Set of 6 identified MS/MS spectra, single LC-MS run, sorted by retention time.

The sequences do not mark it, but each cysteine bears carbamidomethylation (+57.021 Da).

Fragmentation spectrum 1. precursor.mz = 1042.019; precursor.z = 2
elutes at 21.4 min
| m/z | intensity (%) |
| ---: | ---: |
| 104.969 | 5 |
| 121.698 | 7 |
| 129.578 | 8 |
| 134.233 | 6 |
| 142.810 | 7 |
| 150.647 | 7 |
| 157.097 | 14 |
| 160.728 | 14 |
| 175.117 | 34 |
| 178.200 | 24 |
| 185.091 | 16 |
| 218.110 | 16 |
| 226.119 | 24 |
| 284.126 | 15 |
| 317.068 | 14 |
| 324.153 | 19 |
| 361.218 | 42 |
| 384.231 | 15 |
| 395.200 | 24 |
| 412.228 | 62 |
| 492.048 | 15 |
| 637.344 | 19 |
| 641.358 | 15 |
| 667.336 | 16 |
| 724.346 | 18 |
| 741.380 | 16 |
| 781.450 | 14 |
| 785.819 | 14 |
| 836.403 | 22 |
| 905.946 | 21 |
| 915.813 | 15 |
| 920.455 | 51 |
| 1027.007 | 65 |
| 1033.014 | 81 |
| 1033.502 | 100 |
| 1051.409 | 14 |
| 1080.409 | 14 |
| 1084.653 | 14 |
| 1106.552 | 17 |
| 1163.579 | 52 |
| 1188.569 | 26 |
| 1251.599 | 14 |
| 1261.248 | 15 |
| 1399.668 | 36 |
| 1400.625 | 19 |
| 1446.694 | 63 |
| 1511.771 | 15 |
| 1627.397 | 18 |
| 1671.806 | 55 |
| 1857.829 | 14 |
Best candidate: SPARPQPGEGPGGPGGPPEVSR (fairly confident, 90%)
PTMs: none
Matched intensity: 66%
Marked peaks: y1 +R (175.12) | y3 +VS (361.22) | y7 (741.38) | y12 (1106.55) | y13 +G (1163.58) | y16 +PGE (1446.69) | y18 +PQ (1671.81) | y18 2+ (836.40) | b2 +SP (185.09) | b4 +AR (412.23) | b6 +PQ (637.34) | b9 +PGE (920.46) | b13 (1188.57) | b16 +PGG (1399.67) | y6-NH3 (667.34) | y19-NH3 2+ (905.95) | b4-NH3 (395.20) | a2 (157.10) | a4 (384.23) | p-H2O 2+ (1033.01) | p-NH3 2+ (1033.50) | internal-PQ (226.12) | internal-PPE (324.15)

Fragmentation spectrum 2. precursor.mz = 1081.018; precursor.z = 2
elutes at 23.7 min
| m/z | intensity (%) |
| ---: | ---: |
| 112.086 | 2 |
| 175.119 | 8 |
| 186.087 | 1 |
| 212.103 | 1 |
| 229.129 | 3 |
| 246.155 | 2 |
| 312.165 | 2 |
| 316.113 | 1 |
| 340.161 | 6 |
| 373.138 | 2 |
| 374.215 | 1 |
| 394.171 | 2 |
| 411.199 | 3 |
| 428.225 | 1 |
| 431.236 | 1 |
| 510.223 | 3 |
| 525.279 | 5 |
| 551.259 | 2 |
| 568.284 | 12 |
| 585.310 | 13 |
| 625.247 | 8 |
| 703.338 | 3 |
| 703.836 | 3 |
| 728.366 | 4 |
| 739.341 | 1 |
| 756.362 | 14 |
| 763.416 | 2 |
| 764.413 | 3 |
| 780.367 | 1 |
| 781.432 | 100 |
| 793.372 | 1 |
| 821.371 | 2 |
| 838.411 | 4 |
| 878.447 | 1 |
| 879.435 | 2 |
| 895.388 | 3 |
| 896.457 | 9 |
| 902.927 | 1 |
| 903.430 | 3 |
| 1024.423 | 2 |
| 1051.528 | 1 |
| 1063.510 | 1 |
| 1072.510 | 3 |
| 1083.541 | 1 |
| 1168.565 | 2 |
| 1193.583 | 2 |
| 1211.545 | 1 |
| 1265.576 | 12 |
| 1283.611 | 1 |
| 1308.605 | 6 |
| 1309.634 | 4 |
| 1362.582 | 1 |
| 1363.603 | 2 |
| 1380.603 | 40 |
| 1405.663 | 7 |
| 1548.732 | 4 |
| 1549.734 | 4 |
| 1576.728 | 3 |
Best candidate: IGGEEGGRPPEADDPVPGGQAR (confident, 99%)
PTMs: none
Matched intensity: 87%
Marked peaks: y1 +R (175.12) | y2 +A (246.16) | y3 +Q (374.22) | y4 +G (431.24) | y6 +PG (585.31) | y8 +PV (781.43) | y9 +D (896.46) | y13 (1308.61) | y14 +P (1405.66) | y14 2+ (703.34) | y17 2+ +GGR (838.41) | y18 2+ +E (902.93) | b8 (756.36) | b13 (1265.58) | b14 +D (1380.60) | b16 +PV (1576.73) | y2-NH3 (229.13) | y6-NH3 (568.28) | y9-H2O (878.45) | y9-NH3 (879.44) | b14-H2O (1362.58) | a8 (728.37) | a16 (1548.73) | p-NH3 2+ (1072.51) | internal-GQ (186.09) | internal-PGG (212.10) | internal-GEE (316.11) | internal-PGGQ (340.16) | internal-GGEE (373.14) | internal-PGGQA (411.20) | internal-PPEAD (510.22) | internal-PPEADD (625.25) | immonium R-NH3 (112.09) | y14 2+ isotope (703.84) | y18 2+ isotope (903.43) | a16 isotope (1549.73)

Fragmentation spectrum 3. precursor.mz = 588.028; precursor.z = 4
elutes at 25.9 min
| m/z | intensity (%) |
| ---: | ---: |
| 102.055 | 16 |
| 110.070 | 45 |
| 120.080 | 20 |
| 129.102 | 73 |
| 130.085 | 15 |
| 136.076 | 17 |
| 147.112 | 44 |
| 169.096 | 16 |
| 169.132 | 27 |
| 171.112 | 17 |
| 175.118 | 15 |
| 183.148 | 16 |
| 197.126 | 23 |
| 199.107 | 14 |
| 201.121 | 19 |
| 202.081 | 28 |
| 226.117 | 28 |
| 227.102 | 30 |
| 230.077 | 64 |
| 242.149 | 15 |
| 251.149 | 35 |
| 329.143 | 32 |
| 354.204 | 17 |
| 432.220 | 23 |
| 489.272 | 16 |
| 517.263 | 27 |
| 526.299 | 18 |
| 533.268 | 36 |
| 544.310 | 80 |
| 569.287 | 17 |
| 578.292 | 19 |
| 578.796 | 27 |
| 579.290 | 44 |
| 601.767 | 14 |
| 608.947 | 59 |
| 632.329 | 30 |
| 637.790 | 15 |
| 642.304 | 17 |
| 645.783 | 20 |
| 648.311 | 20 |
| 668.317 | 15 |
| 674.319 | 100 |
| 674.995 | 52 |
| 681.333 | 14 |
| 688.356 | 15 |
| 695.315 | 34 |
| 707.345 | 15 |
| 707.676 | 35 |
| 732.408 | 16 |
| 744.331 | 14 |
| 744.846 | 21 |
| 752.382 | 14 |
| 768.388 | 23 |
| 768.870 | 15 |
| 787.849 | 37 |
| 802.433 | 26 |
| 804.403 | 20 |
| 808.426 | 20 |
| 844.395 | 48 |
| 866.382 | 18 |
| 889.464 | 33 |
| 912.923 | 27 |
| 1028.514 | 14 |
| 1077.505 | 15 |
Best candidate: NDVPVHLSCGDEHSAVVTGNNK (confident, 99%)
PTMs: only the fixed ones
Matched intensity: 55%
Marked peaks: y1 +K (147.11) | y4 +GNN (432.22) | y5 +T (533.27) | y6 +V (632.33) | y8 +AV (802.43) | y9 +S (889.46) | y11 2+ +EH (578.29) | y14 2+ +CGD (744.33) | y15 2+ +S (787.85) | y16 2+ +L (844.40) | y17 2+ +H (912.92) | y17 3+ (608.95) | y19 3+ +PV (674.32) | y20 3+ +V (707.35) | b2 +ND (230.08) | b3 +V (329.14) | y1-H2O (129.10) | y1-NH3 (130.09) | y11-H2O 2+ (569.29) | a2 (202.08) | internal-VP-CO (169.13) | internal-AV (171.11) | internal-VP (197.13) | internal-LS (201.12) | internal-HL (251.15) | immonium E (102.06) | immonium H (110.07) | y20 3+ isotope (707.68)

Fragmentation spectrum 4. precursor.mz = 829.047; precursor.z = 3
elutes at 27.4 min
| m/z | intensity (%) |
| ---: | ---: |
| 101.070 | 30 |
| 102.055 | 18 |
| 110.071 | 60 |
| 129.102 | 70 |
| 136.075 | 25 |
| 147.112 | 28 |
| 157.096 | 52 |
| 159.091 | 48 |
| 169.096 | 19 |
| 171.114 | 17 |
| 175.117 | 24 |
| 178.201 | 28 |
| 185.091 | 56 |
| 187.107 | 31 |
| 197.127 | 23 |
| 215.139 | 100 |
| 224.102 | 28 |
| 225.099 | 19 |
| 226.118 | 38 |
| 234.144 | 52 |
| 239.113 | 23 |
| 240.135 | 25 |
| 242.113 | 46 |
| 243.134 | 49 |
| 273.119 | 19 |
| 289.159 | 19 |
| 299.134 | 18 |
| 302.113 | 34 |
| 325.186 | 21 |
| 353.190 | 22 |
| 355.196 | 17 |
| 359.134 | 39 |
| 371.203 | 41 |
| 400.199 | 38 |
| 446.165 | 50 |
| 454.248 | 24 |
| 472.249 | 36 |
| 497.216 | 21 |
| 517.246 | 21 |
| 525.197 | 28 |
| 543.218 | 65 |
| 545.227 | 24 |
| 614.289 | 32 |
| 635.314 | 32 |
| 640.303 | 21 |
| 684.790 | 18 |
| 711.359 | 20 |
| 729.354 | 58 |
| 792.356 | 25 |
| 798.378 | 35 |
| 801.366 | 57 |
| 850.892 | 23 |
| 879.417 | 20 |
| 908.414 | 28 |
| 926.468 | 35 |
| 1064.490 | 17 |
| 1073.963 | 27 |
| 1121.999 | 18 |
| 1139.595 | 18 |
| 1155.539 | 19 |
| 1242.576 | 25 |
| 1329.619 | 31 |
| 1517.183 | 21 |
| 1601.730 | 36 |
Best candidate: IEPSGWDVSGQSSNDKYYTHSK (confident, 99%)
PTMs: none
Matched intensity: 71%
Marked peaks: y1 +K (147.11) | y2 +S (234.14) | y3 +H (371.20) | y4 +T (472.25) | y5 +Y (635.31) | y6 +Y (798.38) | y7 +K (926.47) | y9 +ND (1155.54) | y10 +S (1242.58) | y11 +S (1329.62) | y14 +SGQ (1601.73) | y14 2+ (801.37) | y15 2+ +V (850.89) | y16 2+ +D (908.41) | y20 2+ (1122.00) | b2 +IE (243.13) | y1-H2O (129.10) | y3-H2O (353.19) | y4-H2O (454.25) | y14-H2O 2+ (792.36) | y19-H2O 2+ (1064.49) | a2 (215.14) | internal-PS-CO (157.10) | internal-VS-H2O (169.10) | internal-PS (185.09) | internal-VS (187.11) | internal-PSG-H2O (224.10) | internal-HS (225.10) | internal-TH (239.11) | internal-PSG (242.11) | internal-SGQ (273.12) | internal-WD (302.11) | internal-GWD (359.13) | internal-SGWD (446.17) | internal-PSGWD (543.22) | immonium Q (101.07) | immonium E (102.06) | immonium H (110.07) | immonium Y (136.08) | immonium W (159.09)

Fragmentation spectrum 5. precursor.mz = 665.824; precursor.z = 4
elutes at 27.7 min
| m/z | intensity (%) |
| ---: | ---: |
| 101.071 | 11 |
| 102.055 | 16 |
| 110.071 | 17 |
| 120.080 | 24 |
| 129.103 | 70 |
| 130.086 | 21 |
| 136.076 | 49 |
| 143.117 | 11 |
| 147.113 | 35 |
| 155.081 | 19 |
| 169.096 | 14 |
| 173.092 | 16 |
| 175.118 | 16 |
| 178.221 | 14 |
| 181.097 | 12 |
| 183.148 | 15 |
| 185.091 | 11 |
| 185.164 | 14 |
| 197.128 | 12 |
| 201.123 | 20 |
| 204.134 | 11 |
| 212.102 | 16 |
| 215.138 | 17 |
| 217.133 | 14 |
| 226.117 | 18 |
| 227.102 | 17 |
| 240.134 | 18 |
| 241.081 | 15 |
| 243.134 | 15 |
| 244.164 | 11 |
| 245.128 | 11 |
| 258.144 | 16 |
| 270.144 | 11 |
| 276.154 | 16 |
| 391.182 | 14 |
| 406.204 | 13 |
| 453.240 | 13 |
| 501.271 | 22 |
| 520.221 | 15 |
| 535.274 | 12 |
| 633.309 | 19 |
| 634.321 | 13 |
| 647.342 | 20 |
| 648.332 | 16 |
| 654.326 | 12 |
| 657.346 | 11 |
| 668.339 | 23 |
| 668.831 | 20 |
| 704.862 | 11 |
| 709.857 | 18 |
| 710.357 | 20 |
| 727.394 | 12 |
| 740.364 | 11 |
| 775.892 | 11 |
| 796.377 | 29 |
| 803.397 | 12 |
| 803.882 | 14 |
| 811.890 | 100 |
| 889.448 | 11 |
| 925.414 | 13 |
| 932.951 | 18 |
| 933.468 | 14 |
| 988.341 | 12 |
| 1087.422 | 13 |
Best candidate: VLSHRHRDGYNTADIEYLEDEK (fairly confident, 90%)
PTMs: none
Matched intensity: 47%
Marked peaks: y1 +K (147.11) | y2 +E (276.15) | y3 +D (391.18) | y4 +E (520.22) | y5 +L (633.31) | y6 +Y (796.38) | y7 +E (925.41) | b8 2+ (501.27) | b11 2+ +GYN (668.34) | b14 2+ +TAD (811.89) | b16 2+ +IE (932.95) | y1-H2O (129.10) | y1-NH3 (130.09) | y2-H2O (258.14) | b12-H2O 2+ (709.86) | b12-NH3 2+ (710.36) | a2 (185.16) | immonium E (102.06) | immonium H (110.07) | immonium Y (136.08)

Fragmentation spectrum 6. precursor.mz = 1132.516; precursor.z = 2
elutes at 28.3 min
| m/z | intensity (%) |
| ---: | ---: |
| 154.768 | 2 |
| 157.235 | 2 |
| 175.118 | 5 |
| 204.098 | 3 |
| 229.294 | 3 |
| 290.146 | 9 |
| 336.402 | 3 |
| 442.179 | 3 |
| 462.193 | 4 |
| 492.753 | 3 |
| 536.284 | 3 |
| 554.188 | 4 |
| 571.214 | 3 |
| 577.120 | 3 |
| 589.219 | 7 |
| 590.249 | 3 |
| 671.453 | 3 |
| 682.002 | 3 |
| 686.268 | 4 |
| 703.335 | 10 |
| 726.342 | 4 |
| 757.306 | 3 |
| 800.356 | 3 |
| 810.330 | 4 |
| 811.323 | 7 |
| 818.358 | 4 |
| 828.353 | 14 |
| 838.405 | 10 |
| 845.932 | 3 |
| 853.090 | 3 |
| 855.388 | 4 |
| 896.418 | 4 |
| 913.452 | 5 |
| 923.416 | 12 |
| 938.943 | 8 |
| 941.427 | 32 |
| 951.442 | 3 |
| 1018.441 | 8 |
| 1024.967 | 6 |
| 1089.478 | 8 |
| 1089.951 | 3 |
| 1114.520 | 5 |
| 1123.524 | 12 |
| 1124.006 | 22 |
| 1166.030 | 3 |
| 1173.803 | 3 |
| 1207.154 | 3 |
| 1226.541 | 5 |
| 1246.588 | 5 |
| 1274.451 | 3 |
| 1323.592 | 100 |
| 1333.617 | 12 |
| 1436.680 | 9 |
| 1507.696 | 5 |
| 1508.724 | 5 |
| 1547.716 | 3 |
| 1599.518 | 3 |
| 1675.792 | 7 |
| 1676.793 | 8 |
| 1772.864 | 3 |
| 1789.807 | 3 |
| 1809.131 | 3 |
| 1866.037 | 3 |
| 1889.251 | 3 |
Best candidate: SQGDSNPAAIPHAAEDIQGDDR (confident, 99%)
PTMs: none
Matched intensity: 74%
Marked peaks: y1 +R (175.12) | y2 +D (290.15) | y4 +GD (462.19) | y5 +Q (590.25) | y6 +I (703.34) | y7 +D (818.36) | y9 +AE (1018.44) | y10 +A (1089.48) | y11 +H (1226.54) | y12 +P (1323.59) | y13 +I (1436.68) | y14 +A (1507.70) | y16 +PA (1675.79) | y16 2+ (838.41) | y18 2+ +SN (938.94) | y20 2+ +GD (1024.97) | b6 (589.22) | b7 +P (686.27) | b8 +A (757.31) | b9 +A (828.35) | b10 +I (941.43) | b13 +PHA (1246.59) | y7-H2O (800.36) | b6-H2O (571.21) | b9-H2O (810.33) | b9-NH3 (811.32) | b10-H2O (923.42) | p-H2O 2+ (1123.52) | p-NH3 2+ (1124.01) | y16 isotope (1676.79)

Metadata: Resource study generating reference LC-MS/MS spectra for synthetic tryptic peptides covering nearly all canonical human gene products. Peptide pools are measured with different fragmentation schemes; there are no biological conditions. Precursors were fragmented using HCD. The peptides are synthetic standards.